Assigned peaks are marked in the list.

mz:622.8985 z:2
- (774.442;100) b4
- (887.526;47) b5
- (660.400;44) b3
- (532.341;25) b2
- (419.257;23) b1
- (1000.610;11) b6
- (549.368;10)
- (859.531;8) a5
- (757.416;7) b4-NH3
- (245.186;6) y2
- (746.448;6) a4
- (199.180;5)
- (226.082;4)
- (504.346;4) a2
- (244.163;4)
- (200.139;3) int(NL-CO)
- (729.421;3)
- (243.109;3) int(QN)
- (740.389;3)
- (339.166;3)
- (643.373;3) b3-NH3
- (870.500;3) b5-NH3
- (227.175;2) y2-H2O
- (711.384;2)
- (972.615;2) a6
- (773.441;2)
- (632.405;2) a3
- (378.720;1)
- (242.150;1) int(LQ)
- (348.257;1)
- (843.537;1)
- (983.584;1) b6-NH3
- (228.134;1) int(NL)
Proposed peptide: (tmtpro)-NLQNLLIL (0.99)
Molecular formula: C51[13C]7H102N12[15N]2O15 | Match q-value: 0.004 | Protein match: Clathrin heavy chain 1 (Cltc, P11442) | Position in protein: 1023-1030 | Taxon: Rattus norvegicus | Precursor neutral mass: 1243.782 Da | Order not fixed by the main ion series: none

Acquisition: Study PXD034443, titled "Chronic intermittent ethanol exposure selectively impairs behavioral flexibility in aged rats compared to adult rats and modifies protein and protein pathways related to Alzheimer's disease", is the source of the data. Sample organism: Rattus norvegicus. Sample conditions: material: hippocampus; time: aged (70 weeks old at start); tmt mix: ethanol gavage and water gavage rats; fraction: 15. The protein sample was treated with trypsin for digestion. Instrument | Q Exactive HF.